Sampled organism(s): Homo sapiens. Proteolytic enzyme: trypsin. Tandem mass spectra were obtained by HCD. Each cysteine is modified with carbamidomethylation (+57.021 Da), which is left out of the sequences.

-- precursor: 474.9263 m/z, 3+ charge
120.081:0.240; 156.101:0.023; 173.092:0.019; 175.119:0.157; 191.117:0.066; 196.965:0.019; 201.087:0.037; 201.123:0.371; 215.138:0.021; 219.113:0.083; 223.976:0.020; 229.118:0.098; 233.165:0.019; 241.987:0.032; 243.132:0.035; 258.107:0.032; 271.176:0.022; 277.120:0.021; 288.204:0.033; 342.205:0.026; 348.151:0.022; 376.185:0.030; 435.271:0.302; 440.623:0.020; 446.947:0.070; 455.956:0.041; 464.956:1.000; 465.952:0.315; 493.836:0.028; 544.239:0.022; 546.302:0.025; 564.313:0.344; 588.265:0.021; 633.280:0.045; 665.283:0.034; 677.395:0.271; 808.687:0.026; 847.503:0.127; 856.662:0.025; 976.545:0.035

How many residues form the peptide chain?
12 residues.

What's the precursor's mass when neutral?
1421.757 Da, found by subtracting 1.00728 from the m/z and multiplying the difference by 3.

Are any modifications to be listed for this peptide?
Modifications to report: none.

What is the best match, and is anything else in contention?
DLFAEGLLEFLR (99%)

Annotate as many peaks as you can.
201.123  a2
564.313  y4
435.271  y3
677.395  y5
120.081  Imm-F
175.119  y1
847.503  y7
229.118  b2
219.113  internal FA
191.117  internal FA-CO
201.087  internal AE
976.545  y8
243.132  internal LE
288.204  y2
258.107  internal AEG
376.185  b3
546.302  y4-H2O
271.176  y2-NH3
215.138  internal LE-CO
277.120  internal EF
173.092  internal AE-CO

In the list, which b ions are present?
b2 and b3.

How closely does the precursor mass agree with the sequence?
The calculated m/z is 474.9258, so the error is +1.1 ppm.

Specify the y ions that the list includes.
y1, y2, y3, y4, y5, y7 and y8.